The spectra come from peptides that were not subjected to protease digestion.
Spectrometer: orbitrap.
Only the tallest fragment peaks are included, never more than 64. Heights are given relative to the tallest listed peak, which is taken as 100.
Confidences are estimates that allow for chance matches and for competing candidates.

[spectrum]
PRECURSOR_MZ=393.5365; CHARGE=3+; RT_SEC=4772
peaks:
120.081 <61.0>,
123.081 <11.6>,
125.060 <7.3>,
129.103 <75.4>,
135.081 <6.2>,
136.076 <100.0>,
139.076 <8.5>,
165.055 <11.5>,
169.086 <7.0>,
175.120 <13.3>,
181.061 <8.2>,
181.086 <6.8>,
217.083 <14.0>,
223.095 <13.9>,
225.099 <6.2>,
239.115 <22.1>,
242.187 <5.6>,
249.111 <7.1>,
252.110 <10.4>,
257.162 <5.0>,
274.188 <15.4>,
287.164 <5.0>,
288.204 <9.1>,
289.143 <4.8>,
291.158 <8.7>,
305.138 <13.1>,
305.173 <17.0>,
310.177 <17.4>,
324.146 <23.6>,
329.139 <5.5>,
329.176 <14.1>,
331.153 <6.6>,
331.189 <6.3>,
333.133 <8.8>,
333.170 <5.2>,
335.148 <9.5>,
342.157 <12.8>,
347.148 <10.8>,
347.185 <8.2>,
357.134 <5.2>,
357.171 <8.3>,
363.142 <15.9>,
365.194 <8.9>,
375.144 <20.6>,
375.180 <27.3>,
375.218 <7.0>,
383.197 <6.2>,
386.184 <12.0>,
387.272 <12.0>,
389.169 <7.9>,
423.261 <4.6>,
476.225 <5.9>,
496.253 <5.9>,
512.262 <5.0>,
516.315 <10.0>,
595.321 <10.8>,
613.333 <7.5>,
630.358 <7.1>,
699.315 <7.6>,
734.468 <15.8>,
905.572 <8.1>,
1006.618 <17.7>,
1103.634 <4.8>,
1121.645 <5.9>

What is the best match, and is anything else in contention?
  HTFYNELRV 99%

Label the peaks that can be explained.
274.19 is y2 +RV, 387.27 is y3 +L, 516.32 is y4 +E, 630.36 is y5 +N, 239.12 is b2 +HT, 386.18 is b3 +F, 257.16 is y2-NH3, 613.33 is y5-NH3, 120.08 is immonium F, 136.08 is immonium Y

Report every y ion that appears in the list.
y2, y3, y4 and y5.